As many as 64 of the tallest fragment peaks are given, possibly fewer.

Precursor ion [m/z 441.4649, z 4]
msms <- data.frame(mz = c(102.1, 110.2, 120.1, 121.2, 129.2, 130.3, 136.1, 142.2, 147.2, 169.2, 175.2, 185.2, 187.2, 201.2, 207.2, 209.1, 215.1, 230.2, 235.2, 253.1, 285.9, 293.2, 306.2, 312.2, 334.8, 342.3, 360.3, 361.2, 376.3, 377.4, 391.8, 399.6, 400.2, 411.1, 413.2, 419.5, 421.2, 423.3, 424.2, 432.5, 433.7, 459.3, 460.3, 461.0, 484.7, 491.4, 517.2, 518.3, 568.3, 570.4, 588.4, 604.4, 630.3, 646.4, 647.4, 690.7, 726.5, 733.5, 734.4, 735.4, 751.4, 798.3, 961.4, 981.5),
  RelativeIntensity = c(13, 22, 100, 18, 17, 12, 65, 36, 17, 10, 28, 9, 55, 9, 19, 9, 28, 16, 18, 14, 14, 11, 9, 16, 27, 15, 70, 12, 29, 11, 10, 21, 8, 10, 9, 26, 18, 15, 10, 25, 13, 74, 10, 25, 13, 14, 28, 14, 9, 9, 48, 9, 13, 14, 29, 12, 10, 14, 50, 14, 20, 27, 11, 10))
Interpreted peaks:
ion	m/z
imm(H)	110.2
imm(F)	120.1
imm(Y)	136.1
y1+	175.2
a2+	187.2
b2+	215.1
y4++	230.2
b3+	312.2
y3+	360.3
y3+ iso1	361.2
b7++	391.8
y4+	459.3
y4+ iso1	460.3
y8++	491.4
y5-H2O+	570.4
y5+	588.4
y11++	690.7
y12++	726.5
y6-H2O+	733.5
y6-NH3+	734.4
y6-NH3+ iso1	735.4
y6+	751.4
y8+	981.5
Proposed sequence: ITPAHDFN[Deamidated]DYEVGKR
Reliability: 0.98
Formula: C78H115N21O26
Mass error: -1.0 ppm
Matched intensity: 52%
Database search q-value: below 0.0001
Order not fixed by the main ion series: I1-T2, H5-F7, N8-D9, G13-K14

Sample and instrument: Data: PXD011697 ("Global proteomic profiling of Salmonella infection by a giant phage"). Conditions of this sample: organism: Salmonella enterica serovar Typhimurium; material: cells; medium: M9CA medium with glucose. The digest was prepared with trypsin. The instrument in this experiment was Orbitrap Fusion Lumos. Expect fragment mass errors of up to 0.5 m/z.